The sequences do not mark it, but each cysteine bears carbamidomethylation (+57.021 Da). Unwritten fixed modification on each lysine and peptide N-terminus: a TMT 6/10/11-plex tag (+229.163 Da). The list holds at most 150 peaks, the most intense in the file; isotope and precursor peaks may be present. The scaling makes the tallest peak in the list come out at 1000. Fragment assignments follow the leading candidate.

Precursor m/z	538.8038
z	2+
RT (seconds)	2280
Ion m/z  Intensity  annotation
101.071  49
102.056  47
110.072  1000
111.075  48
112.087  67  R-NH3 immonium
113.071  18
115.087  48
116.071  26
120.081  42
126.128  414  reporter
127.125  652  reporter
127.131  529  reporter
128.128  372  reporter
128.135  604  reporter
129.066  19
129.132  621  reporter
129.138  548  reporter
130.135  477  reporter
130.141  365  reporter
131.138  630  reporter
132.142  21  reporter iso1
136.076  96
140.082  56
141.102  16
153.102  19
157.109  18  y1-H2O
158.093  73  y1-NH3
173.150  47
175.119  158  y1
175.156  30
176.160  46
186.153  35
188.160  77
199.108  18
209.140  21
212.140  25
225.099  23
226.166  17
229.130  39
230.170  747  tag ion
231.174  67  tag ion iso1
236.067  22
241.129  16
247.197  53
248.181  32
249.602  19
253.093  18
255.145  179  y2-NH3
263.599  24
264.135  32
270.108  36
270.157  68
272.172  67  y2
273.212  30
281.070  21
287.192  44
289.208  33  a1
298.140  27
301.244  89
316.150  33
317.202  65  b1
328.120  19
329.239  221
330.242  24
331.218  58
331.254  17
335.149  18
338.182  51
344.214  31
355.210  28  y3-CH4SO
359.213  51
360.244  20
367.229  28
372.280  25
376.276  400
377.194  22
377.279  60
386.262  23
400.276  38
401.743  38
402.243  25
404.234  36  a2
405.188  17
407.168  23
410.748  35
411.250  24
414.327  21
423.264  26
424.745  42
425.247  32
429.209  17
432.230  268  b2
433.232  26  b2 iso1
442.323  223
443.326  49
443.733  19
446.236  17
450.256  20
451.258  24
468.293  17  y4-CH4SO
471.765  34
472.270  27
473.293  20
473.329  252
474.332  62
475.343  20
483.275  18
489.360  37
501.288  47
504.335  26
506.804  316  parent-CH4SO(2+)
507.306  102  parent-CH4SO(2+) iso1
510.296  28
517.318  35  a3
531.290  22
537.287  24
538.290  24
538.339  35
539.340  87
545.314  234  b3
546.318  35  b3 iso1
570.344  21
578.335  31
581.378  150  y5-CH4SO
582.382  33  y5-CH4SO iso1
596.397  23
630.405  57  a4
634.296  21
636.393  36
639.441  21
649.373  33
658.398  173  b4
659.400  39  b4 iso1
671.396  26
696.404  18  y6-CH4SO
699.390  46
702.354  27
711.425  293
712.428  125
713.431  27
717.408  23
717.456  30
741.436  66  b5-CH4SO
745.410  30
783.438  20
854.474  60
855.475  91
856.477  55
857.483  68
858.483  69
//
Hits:
#1 SDLLM(+15.99)PR (confidence 98%)
Modifications: oxidation on M5
Molecular formula: C43[13C]4H82N11[15N]O14S
Calculated mass: 1075.5899 Da
Matched intensity: 58%
Backbone bonds with an ion: 6 of 6
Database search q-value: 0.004
Protein: Alcohol dehydrogenase 1 (Adh1, P00329)
Residues: 115-121
Precursor neutral mass: 1075.593 Da

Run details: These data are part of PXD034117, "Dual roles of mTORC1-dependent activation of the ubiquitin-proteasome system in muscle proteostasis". Species sampled: Mus musculus. The sample: material: skeletal muscle. Enzyme used for proteolysis: trypsin. Measurements were performed with Q Exactive HF as the instrument.